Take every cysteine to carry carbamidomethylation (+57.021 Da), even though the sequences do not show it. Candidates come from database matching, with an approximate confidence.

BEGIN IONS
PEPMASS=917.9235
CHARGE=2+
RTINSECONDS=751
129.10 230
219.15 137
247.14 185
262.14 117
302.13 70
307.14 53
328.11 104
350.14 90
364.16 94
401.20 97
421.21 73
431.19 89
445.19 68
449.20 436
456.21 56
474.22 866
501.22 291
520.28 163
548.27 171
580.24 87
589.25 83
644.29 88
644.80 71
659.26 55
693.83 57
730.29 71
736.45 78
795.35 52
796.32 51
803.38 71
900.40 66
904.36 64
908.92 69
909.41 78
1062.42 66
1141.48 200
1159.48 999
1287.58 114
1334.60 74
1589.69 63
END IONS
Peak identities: 307.14: y2 +CK, 364.16: y3 +G, 501.22: y4 +H, 730.29: y7 +GGD, 904.36: y9 +SS, 1062.42: y11 +GT, 1159.48: y12 +P, 580.24: y12^2, 1287.58: y13 +K, 644.29: y13^2, 693.83: y14^2 +V, 247.14: b2 +VF, 449.20: b4 +SD, 548.27: b5 +V, 129.10: y1-H2O, 1141.48: y12-H2O, 431.19: b4-H2O, 219.15: a2, 421.21: a4, 520.28: a5, 908.92: prec-H2O^2, 909.41: prec-NH3^2, 302.13: internal SDV, 350.14: internal FSD
Peptide call: VFSDVKPGTSSGGDHGCK (confidence 99%)
PTMs: only the fixed ones | Theoretical neutral mass: 1833.8316 Da | Bond coverage: 10 of 17 | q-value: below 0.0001

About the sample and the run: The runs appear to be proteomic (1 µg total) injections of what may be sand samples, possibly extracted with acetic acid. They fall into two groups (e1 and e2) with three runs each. Proteolytic enzyme: trypsin. Acquired with HCD fragmentation.